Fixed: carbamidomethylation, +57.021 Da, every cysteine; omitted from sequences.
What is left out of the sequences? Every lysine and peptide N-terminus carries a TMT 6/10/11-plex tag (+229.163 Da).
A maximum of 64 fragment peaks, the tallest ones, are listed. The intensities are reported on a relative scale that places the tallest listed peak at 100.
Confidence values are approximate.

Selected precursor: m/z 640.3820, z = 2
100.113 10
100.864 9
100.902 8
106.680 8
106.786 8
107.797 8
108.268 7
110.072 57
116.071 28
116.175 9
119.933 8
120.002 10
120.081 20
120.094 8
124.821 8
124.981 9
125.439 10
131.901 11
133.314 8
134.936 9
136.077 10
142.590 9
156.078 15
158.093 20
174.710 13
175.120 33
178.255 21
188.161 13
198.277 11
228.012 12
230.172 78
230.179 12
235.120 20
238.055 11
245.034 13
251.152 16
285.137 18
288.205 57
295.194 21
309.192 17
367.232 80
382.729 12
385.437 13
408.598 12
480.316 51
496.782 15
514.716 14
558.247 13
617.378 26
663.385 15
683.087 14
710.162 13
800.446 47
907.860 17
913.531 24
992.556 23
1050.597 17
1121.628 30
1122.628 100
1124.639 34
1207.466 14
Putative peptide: HIHFVEIR (0.99)
Mods: only the fixed ones
Theoretical neutral mass: 1278.7400 Da
Mass error: +7.4 ppm
Backbone bonds with an ion: 6 of 7
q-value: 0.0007
Order not fixed by the main ion series: V5-E6
Peak labels:
100.113 10 ?
100.864 9 ?
100.902 8 ?
106.680 8 ?
106.786 8 ?
107.797 8 ?
108.268 7 ?
110.072 57 imm. H
116.071 28 ?
116.175 9 ?
119.933 8 ?
120.002 10 ?
120.081 20 imm. F
120.094 8 ?
124.821 8 ?
124.981 9 ?
125.439 10 ?
131.901 11 ?
133.314 8 ?
134.936 9 ?
136.077 10 ?
142.590 9 ?
156.078 15 ?
158.093 20 y1-NH3
174.710 13 ?
175.120 33 y1
178.255 21 ?
188.161 13 ?
198.277 11 ?
228.012 12 ?
230.172 78 intact tag
230.179 12 ?
235.120 20 ?
238.055 11 ?
245.034 13 ?
251.152 16 ?
285.137 18 ?
288.205 57 y2
295.194 21 ?
309.192 17 ?
367.232 80 b1
382.729 12 b4 2+
385.437 13 ?
408.598 12 ?
480.316 51 b2
496.782 15 b6 2+
514.716 14 ?
558.247 13 ?
617.378 26 b3
663.385 15 y5
683.087 14 ?
710.162 13 ?
800.446 47 y6
907.860 17 ?
913.531 24 y7
992.556 23 b6
1050.597 17 ?
1121.628 30 ?
1122.628 100 ?
1124.639 34 ?
1207.466 14 ?

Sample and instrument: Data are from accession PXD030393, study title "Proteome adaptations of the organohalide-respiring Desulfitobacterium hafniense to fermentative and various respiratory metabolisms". The sample was sourced from Desulfitobacterium hafniense DCB-2. Sample details: strain: DCB-2; material: cells; extract: OFF-Gel peptide fraction; fraction: 10. Proteins were cut into peptides with trypsin. The peptide ions were fragmented by HCD; the mass spectrometer was Orbitrap Fusion Lumos.